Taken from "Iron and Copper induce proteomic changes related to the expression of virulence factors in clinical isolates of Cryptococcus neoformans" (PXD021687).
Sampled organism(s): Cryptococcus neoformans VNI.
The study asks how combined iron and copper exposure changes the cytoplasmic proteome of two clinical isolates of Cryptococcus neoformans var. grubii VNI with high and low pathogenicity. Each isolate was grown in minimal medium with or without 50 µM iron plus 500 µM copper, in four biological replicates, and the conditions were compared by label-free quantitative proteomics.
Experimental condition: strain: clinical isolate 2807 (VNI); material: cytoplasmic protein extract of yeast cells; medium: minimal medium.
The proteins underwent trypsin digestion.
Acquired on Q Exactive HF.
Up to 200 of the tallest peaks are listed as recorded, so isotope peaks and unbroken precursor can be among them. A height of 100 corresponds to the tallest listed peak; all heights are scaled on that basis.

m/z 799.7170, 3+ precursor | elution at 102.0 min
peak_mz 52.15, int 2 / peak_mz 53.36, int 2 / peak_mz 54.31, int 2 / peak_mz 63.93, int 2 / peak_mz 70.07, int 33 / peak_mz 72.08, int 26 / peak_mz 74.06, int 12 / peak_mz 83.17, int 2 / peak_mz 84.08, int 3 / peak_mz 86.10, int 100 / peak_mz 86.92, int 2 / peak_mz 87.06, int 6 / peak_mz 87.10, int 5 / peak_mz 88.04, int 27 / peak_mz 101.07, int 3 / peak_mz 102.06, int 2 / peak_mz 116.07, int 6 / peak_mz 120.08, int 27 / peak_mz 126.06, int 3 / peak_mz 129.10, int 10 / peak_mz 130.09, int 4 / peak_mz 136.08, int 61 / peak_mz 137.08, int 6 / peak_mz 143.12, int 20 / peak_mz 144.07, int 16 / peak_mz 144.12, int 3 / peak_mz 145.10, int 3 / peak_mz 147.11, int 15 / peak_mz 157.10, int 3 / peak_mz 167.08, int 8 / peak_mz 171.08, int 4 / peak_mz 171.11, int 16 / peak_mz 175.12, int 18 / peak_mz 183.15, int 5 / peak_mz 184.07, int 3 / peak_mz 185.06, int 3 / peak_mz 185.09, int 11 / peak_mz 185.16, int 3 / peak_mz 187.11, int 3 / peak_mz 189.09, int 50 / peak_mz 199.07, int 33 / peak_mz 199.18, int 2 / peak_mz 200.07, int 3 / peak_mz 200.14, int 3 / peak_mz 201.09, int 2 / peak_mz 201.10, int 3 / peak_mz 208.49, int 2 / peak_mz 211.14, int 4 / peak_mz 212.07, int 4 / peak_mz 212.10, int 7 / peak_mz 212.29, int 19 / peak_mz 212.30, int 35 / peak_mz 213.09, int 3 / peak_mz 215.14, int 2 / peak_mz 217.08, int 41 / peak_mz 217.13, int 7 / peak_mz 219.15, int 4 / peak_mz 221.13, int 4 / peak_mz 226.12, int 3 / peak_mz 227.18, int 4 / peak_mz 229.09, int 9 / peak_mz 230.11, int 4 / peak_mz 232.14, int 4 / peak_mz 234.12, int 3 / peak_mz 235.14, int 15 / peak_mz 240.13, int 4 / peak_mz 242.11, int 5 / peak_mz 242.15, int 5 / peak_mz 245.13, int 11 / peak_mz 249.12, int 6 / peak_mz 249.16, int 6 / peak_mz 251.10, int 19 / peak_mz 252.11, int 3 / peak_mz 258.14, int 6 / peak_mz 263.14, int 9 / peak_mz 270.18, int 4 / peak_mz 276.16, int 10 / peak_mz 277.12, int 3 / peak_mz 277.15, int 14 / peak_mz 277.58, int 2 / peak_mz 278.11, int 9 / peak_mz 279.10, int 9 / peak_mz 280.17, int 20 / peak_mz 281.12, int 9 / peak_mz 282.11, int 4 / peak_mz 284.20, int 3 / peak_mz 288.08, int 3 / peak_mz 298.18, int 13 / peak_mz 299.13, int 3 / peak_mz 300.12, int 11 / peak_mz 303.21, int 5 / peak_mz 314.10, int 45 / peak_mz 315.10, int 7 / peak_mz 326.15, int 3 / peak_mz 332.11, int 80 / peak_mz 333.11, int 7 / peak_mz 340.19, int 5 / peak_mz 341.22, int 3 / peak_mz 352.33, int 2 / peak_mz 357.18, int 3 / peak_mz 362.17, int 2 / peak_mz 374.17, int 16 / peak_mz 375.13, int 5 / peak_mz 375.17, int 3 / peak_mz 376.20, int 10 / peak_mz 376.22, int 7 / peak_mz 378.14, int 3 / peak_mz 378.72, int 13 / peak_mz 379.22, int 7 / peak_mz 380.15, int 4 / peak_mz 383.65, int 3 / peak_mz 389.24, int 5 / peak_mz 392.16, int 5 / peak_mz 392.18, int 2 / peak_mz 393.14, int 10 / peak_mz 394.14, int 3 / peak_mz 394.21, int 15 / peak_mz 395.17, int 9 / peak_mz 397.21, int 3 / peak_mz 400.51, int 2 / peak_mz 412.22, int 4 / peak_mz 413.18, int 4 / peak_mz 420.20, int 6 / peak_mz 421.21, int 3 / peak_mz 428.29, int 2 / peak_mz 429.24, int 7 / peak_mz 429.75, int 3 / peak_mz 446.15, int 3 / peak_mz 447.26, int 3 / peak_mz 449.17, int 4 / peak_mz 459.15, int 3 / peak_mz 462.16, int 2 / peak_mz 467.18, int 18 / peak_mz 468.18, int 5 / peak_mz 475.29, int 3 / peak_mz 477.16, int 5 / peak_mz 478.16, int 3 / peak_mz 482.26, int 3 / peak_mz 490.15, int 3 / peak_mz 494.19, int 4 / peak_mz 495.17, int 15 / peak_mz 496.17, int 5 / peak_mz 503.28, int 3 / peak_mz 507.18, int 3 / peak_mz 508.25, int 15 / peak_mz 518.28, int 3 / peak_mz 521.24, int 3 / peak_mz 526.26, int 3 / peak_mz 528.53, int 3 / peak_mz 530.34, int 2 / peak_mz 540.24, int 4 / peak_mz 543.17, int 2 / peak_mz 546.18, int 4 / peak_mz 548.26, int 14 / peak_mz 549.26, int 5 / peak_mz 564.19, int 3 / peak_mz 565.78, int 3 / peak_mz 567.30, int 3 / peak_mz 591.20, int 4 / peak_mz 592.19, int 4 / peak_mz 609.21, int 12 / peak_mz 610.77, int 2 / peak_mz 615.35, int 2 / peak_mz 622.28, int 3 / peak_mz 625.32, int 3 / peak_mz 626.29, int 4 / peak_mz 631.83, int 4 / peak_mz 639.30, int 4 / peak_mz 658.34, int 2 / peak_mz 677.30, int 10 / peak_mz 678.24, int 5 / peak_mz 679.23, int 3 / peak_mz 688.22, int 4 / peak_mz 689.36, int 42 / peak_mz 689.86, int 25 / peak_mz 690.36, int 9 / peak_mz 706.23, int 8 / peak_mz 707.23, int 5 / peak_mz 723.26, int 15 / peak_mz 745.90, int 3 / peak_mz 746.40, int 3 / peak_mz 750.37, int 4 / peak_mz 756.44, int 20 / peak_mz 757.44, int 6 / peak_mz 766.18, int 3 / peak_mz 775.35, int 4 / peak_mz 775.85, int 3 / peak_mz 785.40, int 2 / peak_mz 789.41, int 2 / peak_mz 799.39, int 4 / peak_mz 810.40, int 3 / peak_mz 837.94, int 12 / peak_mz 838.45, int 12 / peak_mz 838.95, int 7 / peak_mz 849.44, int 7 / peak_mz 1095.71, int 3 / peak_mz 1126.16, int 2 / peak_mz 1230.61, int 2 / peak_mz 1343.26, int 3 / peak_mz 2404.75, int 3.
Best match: DTDYNNPSIPFEFTPENLKR (0.99)
Modified residues: none; Formula: C107H157N27O36; Monoisotopic mass: 2396.1285 Da; Precursor error: +0.3 ppm; Cleavages seen: 13 of 19; Source protein: NADH dehydrogenase (Ubiquinone) flavoprotein 2 (CNAG_01470, J9VT93); Protein positions: 39-58; Neutral mass: 2396.129 Da; Stretches of unproven order: D1-T2, P7-S8, P10-F11, E12-F13, P15-E16, N17-L18
Peak identities:
  86.10 immonium L/I
  332.11 b3
  136.08 immonium Y
  189.09 a2
  314.10 b3-H2O
  689.36 y11^2
  217.08 b2
  199.07 b2-H2O
  70.07 immonium P
  120.08 immonium F
  88.04 a1
  689.86 y11^2 13C
  280.17 int(PSI-H2O)
  756.44 y6
  251.10 int(DY-CO)
  175.12 y1
  467.18 a4
  374.17 int(PFE)
  723.26 b6
  495.17 b4
  298.18 int(PSI)
  378.72 y6^2
  74.06 immonium T
  838.45 y14^2 13C
  837.94 y14^2
  609.21 b5
  185.09 int(PS)
  245.13 int(PF)
  393.14 int(DYN)
  279.10 int(DY)
  281.12 int(NPS-H2O)
  278.11 int(YN)
  229.09 int(NN)
  690.36 y11^2 13C2
  706.23 b6-NH3
  167.08 int(PS-H2O)
  429.24 y7^2
  333.11 b3 13C
  379.22 y6^2 13C
  217.13 int(PF-CO)
  838.95 y14^2 13C2
  315.10 b3-H2O 13C
  212.10 int(NP)
  757.44 y6 13C
  87.06 immonium N
  137.08 immonium Y 13C
  249.12 int(FT)
  87.10 immonium L/I 13C
  468.18 a4 13C
  707.23 b6-NH3 13C
  303.21 y2
  477.16 b4-H2O
  392.16 int(YNN)
  183.15 int(IP-CO)
  496.17 b4 13C
  494.19 int(TDYN)
  412.22 int(NPSI)
  211.14 int(IP)
  591.20 b5-H2O
  413.18 int(NNPS)
  631.83 y10-H2O^2
  380.15 int(TDY)
  221.13 int(FT-CO)
  745.90 y12^2
  277.12 int(FE)
  201.10 int(NN-CO)
  507.18 int(DYNN)
  157.10 int(PS-CO)
  84.08 immonium K-NH3
  429.75 y7^2 13C
  200.07 b2-H2O 13C
  200.14 y3-NH3^2
  521.24 int(PFEF)
  252.11 int(DY-CO) 13C
  375.17 int(PFE) 13C
  746.40 y12^2 13C
  567.30 y9^2
  326.15 int(NNP)
  299.13 int(NPS)
  478.16 b4-H2O 13C
  394.14 int(DYN) 13C
  357.18 int(ENL)
  530.34 y4
  102.06 immonium E